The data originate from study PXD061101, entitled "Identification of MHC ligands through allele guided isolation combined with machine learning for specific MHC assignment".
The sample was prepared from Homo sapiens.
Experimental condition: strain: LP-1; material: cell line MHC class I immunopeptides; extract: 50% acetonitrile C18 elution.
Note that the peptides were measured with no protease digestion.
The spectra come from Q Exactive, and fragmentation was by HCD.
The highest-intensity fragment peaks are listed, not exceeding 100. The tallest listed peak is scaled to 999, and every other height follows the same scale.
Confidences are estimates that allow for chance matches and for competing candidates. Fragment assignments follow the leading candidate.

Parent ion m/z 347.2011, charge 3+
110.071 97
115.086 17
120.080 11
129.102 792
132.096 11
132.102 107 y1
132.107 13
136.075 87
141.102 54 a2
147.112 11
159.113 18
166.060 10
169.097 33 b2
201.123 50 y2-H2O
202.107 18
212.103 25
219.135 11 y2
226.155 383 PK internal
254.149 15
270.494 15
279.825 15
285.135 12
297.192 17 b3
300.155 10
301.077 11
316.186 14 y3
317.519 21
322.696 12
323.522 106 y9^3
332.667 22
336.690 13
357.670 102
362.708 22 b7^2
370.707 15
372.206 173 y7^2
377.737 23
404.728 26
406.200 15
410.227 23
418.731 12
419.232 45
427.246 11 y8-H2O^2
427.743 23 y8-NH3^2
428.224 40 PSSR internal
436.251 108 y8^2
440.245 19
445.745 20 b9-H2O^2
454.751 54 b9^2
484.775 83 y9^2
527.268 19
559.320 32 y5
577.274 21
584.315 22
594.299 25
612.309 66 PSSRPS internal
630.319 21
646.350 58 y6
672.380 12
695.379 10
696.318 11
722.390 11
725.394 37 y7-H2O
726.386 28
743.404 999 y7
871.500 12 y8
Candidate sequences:
1. APKPSSRPSL (confidence 0.99)
Mods: none
Elemental formula: C45H78N14O14
Calculated monoisotopic mass: 1038.5822 Da
Bond coverage: 8 of 9
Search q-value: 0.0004
Protein match: Serine/threonine-protein kinase pim-2 (PIM2, Q9P1W9)
Position in protein: 268-277